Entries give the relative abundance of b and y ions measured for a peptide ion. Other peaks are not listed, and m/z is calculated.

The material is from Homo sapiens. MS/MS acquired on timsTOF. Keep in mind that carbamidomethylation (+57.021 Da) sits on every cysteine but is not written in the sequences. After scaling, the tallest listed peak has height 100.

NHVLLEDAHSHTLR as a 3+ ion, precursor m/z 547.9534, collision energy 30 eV
```
646.34: 100.0 y11^2+
695.88: 80.2 y12^2+
526.31: 65.1 y4
252.11: 56.9 b2
613.34: 56.4 y5
515.26: 56.1 b9^2+
936.46: 56.1 y8
263.66: 55.2 y4^2+
589.80: 55.2 y10^2+
389.25: 53.9 y3
351.18: 53.5 b3
821.42: 49.1 b7
375.70: 47.9 y6^2+
411.22: 47.9 y7^2+
533.26: 47.0 y9^2+
411.21: 46.6 b7^2+
750.40: 46.1 y6
706.39: 37.5 b6
464.26: 36.6 b4
1178.59: 31.0 y10
1065.51: 25.9 y9
734.37: 24.1 b13^2+
1029.51: 22.8 b9
577.35: 19.0 b5
821.44: 17.2 y7
892.45: 14.2 b8
```

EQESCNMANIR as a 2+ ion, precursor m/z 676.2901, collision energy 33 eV
```
473.28: 100.0 y4
878.40: 82.3 y7
965.43: 63.1 y8
1094.47: 49.3 y9
402.25: 46.9 y3
718.37: 41.1 y6
258.11: 40.2 b2
604.32: 17.7 y5
```

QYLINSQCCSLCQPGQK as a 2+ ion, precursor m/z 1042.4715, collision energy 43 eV
```
557.30: 100.0 y5
847.43: 98.2 b7
292.13: 68.5 b2
405.21: 63.1 b3
1007.46: 62.2 b8
518.30: 60.4 b4
429.25: 53.2 y4
1655.70: 50.4 b13
830.42: 44.1 y7
1237.51: 41.4 y10
632.34: 40.6 b5
717.33: 36.0 y6
1367.61: 33.3 b11
1566.65: 28.8 y13
719.37: 26.1 b6
1452.60: 26.1 y12
```

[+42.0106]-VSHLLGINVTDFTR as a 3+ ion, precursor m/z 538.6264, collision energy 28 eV
```
538.26: 100.0 y4
438.75: 90.9 b8^2+
639.31: 79.7 y5
381.73: 51.5 b7^2+
1022.53: 47.5 y9
320.16: 46.4 y5^2+
649.37: 46.0 b6
276.17: 43.8 y2
488.28: 39.1 b9^2+
423.24: 34.1 y3
592.35: 33.0 b5
852.42: 30.4 y7
538.81: 28.6 b10^2+
975.56: 26.4 b9
738.38: 23.9 y6
876.49: 22.5 b8
762.45: 21.4 b7
479.26: 20.7 b4
```